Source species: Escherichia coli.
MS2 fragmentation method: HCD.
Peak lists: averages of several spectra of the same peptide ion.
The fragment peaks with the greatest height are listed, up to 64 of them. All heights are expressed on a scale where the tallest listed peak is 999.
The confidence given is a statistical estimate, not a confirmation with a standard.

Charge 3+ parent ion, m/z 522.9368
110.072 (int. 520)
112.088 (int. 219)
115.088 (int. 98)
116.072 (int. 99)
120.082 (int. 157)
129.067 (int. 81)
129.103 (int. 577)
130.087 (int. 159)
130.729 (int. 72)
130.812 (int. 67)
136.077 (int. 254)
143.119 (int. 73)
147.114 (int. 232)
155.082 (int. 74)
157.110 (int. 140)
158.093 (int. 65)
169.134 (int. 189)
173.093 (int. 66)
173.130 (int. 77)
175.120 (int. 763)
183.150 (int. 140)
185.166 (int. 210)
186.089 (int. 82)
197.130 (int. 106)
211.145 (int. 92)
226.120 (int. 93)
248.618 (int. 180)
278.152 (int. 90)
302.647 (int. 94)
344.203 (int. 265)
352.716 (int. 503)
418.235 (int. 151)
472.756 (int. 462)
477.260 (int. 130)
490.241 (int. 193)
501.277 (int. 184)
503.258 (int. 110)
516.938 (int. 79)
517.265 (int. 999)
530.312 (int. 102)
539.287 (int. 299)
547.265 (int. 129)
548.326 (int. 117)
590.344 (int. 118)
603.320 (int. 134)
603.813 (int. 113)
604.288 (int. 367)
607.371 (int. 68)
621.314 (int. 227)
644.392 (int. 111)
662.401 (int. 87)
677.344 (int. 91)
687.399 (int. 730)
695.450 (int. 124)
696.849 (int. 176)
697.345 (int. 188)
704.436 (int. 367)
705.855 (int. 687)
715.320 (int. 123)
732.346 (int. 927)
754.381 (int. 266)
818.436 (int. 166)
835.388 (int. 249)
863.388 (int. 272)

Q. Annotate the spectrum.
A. 112.088 (immonium R-NH3), 120.082 (immonium F), 136.077 (immonium Y), 157.110 (y1-H2O), 158.093 (y1-NH3), 175.120 (y1), 183.150 (internal PL-CO), 186.089 (internal GQ), 211.145 (internal PL), 302.647 (b6²⁺), 344.203 (y5-NH3²⁺), 352.716 (y5²⁺), 418.235 (y6²⁺), 477.260 (y3-NH3), 490.241 (b4), 516.938 (parent-H2O³⁺), 517.265 (parent-NH3³⁺), 530.312 (internal PLYR), 539.287 (y9²⁺), 547.265 (b5), 590.344 (y4-NH3), 603.813 (y10²⁺), 604.288 (b6), 607.371 (y4), 677.344 (y11²⁺), 687.399 (y5-NH3), 696.849 (b12²⁺), 697.345 (y12-NH3²⁺), 705.855 (y12²⁺), 715.320 (b7-NH3), 732.346 (b7), 818.436 (y6-NH3), 835.388 (a8), 863.388 (b8)

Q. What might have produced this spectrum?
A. {"RGFEGGQMPLYRR": "99%"}

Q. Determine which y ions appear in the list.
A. y1, y4, y5, y6, y9, y10, y11 and y12.

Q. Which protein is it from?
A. Large ribosomal subunit protein uL15 (rplO, P02413), residues 48 to 60.